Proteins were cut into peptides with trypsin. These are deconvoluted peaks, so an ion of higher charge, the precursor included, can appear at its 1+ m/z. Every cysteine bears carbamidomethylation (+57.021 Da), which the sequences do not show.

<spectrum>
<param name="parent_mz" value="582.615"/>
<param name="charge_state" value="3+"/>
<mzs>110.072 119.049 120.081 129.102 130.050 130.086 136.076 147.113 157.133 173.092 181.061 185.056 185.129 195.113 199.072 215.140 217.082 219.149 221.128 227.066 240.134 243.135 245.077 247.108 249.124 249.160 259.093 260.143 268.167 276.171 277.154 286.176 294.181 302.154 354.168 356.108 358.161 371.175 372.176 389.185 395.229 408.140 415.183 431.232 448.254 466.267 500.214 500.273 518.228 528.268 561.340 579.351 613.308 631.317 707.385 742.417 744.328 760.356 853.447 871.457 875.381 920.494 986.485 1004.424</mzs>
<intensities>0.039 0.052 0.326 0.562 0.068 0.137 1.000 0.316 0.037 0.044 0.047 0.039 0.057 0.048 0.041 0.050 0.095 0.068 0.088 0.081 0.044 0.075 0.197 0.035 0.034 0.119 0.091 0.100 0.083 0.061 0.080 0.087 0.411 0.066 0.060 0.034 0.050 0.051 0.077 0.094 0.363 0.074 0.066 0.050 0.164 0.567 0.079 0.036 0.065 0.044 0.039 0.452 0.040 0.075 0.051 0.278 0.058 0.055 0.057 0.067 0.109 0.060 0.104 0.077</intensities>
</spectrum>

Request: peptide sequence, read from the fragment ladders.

The precursor at m/z 582.615 with charge 3+ has a neutral mass of 1744.823 Da.

Beginning at water plus a proton (19.018), read the y ions from the C-terminus:
y1 147.113: +128.095 = K
y2 294.181: +147.068 = F
y3 395.229: +101.048 = T
y4 466.267: +71.038 = A
y5 579.351: +113.084 = L/I
y6 742.417: +163.066 = Y
y7 871.457: +129.040 = E
y8 986.485: +115.028 = D
Delta mass, final y ion to intact peptide (MH+): 759.35 = a gap that this step does not resolve

b series read N-terminus first; origin at a proton (1.007):
b2 260.143: +259.136 = possibly K + M
b3 389.185: +129.042 = E
b4 518.228: +129.043 = E
b5 631.317: +113.089 = L/I
b6 760.356: +129.039 = E
b7 875.381: +115.025 = D
b8 1004.424: +129.043 = E

Sequence with mass gaps: [gap 259.136]EELEDEYLATFK. L = Leu or Ile.

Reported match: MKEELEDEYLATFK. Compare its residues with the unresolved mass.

259.136 = MK (calculated 259.135)
Its calculated mass is 1744.823 Da, and the precursor gives 1744.823.

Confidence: 99%
Peaks accounted for:
imm Y	136.076
y4	466.267
y1-H2O	129.102
y5	579.351
y2	294.181
y3	395.229
imm F	120.081
y1	147.113
y6	742.417
int(ED)	245.077
y4-H2O	448.254
y1-NH3	130.086
b7	875.381
y8	986.485
b2	260.143
int(ED-CO)	217.082
b3	389.185
int(EE)	259.093
int(TF-CO)	221.128
int(LAT)	286.176
int(LAT-H2O)	268.167
int(ED-H2O)	227.066
y2-NH3	277.154
b4-H2O	500.214
b8	1004.424
int(EEL)	372.176
b5	631.317
int(EL)	243.135
int(DEY)	408.140
y7	871.457
b4	518.228
y2-H2O	276.171
int(EEL-H2O)	354.168
int(LA)	185.129
y7-H2O	853.447
b6	760.356
b3-H2O	371.175
int(EL-CO)	215.140
int(LED)	358.161
int(AT)	173.092
b5-H2O	613.308
y5-H2O	561.340
int(LA-CO)	157.133
int(KEEL)	500.273
int(TF)	249.124